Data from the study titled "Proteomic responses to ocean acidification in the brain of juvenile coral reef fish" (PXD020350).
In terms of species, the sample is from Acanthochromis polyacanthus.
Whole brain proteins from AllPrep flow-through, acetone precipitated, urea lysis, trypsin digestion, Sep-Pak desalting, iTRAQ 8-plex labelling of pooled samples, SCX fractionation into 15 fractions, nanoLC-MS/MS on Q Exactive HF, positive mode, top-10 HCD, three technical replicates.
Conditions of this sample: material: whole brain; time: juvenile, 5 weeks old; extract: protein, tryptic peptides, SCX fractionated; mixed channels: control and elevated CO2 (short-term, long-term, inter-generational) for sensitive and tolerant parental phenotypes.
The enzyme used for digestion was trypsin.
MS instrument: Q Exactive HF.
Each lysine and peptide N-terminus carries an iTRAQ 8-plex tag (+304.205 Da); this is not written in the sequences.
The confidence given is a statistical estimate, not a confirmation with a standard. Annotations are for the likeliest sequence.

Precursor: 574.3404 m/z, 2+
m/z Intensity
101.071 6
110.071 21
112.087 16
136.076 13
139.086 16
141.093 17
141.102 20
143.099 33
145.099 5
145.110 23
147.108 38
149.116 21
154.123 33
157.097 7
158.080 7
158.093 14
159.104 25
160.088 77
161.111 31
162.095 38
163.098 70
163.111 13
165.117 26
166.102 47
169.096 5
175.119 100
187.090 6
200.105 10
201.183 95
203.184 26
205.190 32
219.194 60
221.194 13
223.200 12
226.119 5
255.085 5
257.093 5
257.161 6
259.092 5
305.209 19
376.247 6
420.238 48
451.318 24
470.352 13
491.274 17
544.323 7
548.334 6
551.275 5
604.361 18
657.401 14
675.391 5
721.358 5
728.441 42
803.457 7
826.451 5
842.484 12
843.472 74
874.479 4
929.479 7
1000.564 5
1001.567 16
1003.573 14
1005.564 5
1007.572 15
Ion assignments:
m/z 175.119: y1 +R
m/z 544.323: y5
m/z 657.401: y6 +I
m/z 728.441: y7 +A
m/z 420.238: b1 +D
m/z 491.274: b2 +A
m/z 604.361: b3 +I
m/z 675.391: b4 +A
m/z 803.457: b5 +Q
m/z 874.479: b6 +A
m/z 158.093: y1-NH3
m/z 257.161: y2-NH3
m/z 101.071: imm Q
m/z 112.087: imm R-NH3
m/z 305.209: intact tag
Sequence: DAIAQAVR (confidence 99%)
PTMs: only the fixed ones; Elemental formula: C42[13C]7H86N15[15N]O15; Intensity explained: 23%; Cleavages seen: 7 of 7; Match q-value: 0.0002; Protein: Transketolase (A0A3Q1EX22); Protein positions: 611-618; Residues the ladder does not order: none